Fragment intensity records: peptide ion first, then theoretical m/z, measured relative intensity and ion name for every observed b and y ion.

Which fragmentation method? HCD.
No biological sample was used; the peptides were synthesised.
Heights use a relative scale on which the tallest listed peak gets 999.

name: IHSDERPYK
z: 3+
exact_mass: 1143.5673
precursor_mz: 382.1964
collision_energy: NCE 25
#ProductMz, rel_int, assignment
147.113, 97, y(1)
251.150, 312, b(2)
282.169, 48, y(4)++
310.176, 21, y(2)
338.182, 89, b(3)
346.690, 999, y(5)++
369.680, 13, b(6)++
404.203, 34, y(6)++
407.229, 61, y(3)
418.206, 10, b(7)++
447.719, 580, y(7)++
453.209, 263, b(4)
499.738, 68, b(8)++
516.249, 637, y(8)++
563.330, 13, y(4)
692.373, 62, y(5)
807.400, 38, y(6)
894.432, 62, y(7)

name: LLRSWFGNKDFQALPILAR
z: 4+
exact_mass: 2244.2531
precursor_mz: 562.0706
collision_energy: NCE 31
#ProductMz, rel_int, assignment
175.119, 37, y(1)
227.175, 16, b(2)
246.156, 15, y(2)
285.192, 259, y(5)++
328.698, 7, b(5)++
341.734, 17, y(6)++
359.240, 104, y(3)
383.277, 38, b(3)
402.232, 20, b(6)++
455.575, 10, b(11)+++
470.309, 12, b(4)
472.324, 66, y(4)
498.261, 41, b(12)+++
569.377, 999, y(5)
609.325, 28, b(10)++
656.388, 81, b(5)
682.461, 19, y(6)
682.859, 49, b(11)++
693.399, 12, y(12)++
746.888, 90, b(12)++
753.498, 20, y(7)
782.407, 240, b(13)++
803.456, 91, b(6)
838.949, 31, b(14)++
860.478, 22, b(7)
974.521, 33, b(8)

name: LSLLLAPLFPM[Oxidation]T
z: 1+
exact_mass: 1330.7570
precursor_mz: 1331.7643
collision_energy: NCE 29
#ProductMz, rel_int, assignment
201.123, 19, b(2)
267.101, 40, y(2)
314.207, 91, b(3)
364.154, 999, y(3)
427.292, 105, b(4)
511.222, 145, y(4)
540.376, 21, b(5)
611.413, 51, b(6)
708.465, 19, b(7)
721.359, 145, y(6)
792.396, 18, y(7)
821.549, 11, b(8)
968.618, 12, b(9)

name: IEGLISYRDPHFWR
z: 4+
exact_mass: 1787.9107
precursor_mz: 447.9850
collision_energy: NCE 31
#ProductMz, rel_int, assignment
175.119, 92, y(1)
243.134, 185, b(2)
254.637, 3, y(3)++
300.155, 135, b(3)
323.166, 626, y(4)++
361.198, 102, y(2)
371.693, 999, y(5)++
413.239, 26, b(4)
459.567, 3, y(10)+++
497.261, 4, y(11)+++
507.257, 20, y(7)++
508.267, 615, y(3)
588.789, 45, y(8)++
632.305, 321, y(9)++
645.326, 269, y(4)
688.847, 218, y(10)++
742.378, 135, y(5)
745.389, 28, y(11)++
773.899, 32, y(12)++
857.405, 4, y(6)

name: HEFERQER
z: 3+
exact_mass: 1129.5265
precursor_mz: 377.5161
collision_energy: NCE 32
#ProductMz, rel_int, assignment
175.119, 461, y(1)
267.109, 184, b(2)
294.664, 187, y(4)++
304.162, 47, y(2)
432.220, 139, y(3)
432.720, 537, y(6)++
497.241, 999, y(7)++

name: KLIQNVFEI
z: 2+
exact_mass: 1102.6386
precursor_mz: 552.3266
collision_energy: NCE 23
#ProductMz, rel_int, assignment
132.102, 469, y(1)
242.186, 23, b(2)
261.145, 191, y(2)
299.190, 17, b(5)++
348.724, 128, b(6)++
355.270, 110, b(3)
408.213, 112, y(3)
422.258, 69, b(7)++
483.329, 61, b(4)
486.779, 154, b(8)++
507.281, 15, y(4)
597.372, 95, b(5)
621.324, 21, y(5)
696.440, 628, b(6)
749.383, 34, y(6)
843.509, 750, b(7)
972.551, 999, b(8)